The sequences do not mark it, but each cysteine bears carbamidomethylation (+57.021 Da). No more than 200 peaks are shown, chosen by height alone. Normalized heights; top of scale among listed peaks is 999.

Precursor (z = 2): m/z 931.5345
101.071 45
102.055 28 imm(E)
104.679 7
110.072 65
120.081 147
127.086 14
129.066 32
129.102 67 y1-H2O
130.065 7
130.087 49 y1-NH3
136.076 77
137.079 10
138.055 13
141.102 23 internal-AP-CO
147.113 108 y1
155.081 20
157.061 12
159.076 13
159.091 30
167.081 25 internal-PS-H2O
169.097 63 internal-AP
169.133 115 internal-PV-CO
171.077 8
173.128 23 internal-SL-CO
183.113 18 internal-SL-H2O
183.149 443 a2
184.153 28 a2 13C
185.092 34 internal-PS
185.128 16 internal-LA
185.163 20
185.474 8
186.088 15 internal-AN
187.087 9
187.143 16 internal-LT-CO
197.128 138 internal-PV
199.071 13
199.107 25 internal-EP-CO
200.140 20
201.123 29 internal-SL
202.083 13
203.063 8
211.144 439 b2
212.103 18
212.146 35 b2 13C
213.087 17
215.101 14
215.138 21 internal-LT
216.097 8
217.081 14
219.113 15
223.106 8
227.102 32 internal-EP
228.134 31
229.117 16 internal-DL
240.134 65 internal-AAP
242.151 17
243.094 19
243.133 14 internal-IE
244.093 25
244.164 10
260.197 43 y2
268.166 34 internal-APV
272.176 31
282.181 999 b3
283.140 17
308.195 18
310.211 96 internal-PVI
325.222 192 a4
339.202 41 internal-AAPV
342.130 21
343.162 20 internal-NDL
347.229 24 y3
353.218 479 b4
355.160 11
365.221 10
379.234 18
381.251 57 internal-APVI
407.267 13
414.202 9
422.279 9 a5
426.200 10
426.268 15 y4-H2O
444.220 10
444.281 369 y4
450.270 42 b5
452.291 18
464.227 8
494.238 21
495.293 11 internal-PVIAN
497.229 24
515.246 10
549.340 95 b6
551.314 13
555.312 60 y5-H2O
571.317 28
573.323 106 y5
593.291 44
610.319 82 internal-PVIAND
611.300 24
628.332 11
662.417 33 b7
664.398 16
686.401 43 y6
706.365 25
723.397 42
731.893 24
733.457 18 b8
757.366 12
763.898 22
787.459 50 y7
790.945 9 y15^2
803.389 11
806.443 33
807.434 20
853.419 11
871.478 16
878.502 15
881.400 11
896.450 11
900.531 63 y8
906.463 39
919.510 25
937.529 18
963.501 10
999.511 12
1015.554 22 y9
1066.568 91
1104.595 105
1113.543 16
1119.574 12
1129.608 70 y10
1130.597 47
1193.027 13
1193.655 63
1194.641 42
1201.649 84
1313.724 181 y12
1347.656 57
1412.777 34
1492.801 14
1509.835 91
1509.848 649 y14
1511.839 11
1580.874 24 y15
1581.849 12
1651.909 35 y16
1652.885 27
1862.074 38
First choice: PLAAPVIANDLTIEPSLK 99%
Mods: none
Elemental formula: C85H144N20O26
Precursor error: -0.9 ppm
Share of listed intensity explained: 72%
Protein match: Titin isoform X1 (ttn.1, A0AC58GHJ4)
Location: 18642-18659
Species: Danio rerio
Order taken from the database: P1-L2

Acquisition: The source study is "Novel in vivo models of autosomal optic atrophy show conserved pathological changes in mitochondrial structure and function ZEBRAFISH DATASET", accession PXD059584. The biological material was derived from Danio rerio. The sample was digested using trypsin. Acquisition was done on Q Exactive. Fragments with a clear isotope pattern were recalculated as singly charged ions.